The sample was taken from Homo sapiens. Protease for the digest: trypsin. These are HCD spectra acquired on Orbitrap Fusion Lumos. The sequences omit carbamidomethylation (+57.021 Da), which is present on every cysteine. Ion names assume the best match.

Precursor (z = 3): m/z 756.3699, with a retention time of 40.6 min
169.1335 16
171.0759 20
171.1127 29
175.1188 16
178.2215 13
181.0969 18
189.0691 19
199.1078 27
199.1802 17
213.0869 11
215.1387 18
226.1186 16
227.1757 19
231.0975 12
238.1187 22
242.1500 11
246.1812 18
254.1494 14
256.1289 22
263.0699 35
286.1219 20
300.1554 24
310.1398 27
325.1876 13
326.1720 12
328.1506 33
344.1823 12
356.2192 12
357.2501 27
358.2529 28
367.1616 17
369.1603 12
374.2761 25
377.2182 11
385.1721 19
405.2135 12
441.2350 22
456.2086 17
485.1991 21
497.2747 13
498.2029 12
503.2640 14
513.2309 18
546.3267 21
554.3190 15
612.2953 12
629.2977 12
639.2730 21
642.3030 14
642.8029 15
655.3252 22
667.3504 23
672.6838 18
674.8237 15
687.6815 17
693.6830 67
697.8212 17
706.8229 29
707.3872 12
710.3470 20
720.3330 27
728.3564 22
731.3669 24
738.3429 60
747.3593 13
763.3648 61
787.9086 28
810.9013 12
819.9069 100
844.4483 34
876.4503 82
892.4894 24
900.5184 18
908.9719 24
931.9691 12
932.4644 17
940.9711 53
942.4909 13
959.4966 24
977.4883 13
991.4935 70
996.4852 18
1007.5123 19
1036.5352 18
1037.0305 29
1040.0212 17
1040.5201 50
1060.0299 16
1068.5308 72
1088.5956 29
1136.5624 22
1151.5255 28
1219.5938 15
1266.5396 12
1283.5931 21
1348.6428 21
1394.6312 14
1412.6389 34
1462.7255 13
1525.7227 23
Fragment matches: {"246.1812": "y2 +VK", "374.2761": "y3 +K", "546.3267": "y5 +GD", "892.4894": "y7 +W[Dioxidation]K", "1007.5123": "y8 +D", "1136.5624": "y9 +E", "1283.5931": "y10 +M[Oxidation]", "642.3030": "y10^2", "1412.6389": "y11 +E", "706.8229": "y11^2", "1525.7227": "y12 +I", "763.3648": "y12^2", "819.9069": "y13^2 +L", "876.4503": "y14^2 +L", "940.9711": "y15^2 +E", "991.4935": "y16^2 +T", "1040.0212": "y17^2 +P", "693.6830": "y17^3", "1068.5308": "y18^2 +G", "189.0691": "b2 +MG", "286.1219": "b3 +P", "629.2977": "b6 +TEL", "357.2501": "y3-NH3", "1219.5938": "y10-CH4SO", "1348.6428": "y11-CH4SO", "1394.6312": "y11-H2O", "674.8237": "y11-CH4SO^2", "697.8212": "y11-H2O^2", "731.3669": "y12-CH4SO^2", "787.9086": "y13-CH4SO^2", "810.9013": "y13-H2O^2", "844.4483": "y14-CH4SO^2", "908.9719": "y15-CH4SO^2", "931.9691": "y15-H2O^2", "932.4644": "y15-NH3^2", "959.4966": "y16-CH4SO^2", "1036.5352": "y18-CH4SO^2", "369.1603": "b4-H2O", "498.2029": "b5-H2O", "238.1187": "internal GPT-H2O", "256.1289": "internal GPT", "310.1398": "internal PTE-H2O", "326.1720": "internal TEL-H2O", "328.1506": "internal PTE", "344.1823": "internal TEL", "356.2192": "internal ELL", "385.1721": "internal GPTE", "441.2350": "internal PTEL", "554.3190": "internal PTELL", "642.8029": "y10^2 13C", "1037.0305": "y18-CH4SO^2 13C"}
ID: MGPTELLIEM[Oxidation]EDW[Dioxidation]KGDKVK (0.90)
PTMs: oxidation on M10 and dioxidation on W13 | Calculated monoisotopic mass: 2266.0861 Da | Mass error: +0.8 ppm | Explained intensity: 59% | Backbone bonds with an ion: 15 of 18 | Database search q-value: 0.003 | Precursor neutral mass: 2266.088 Da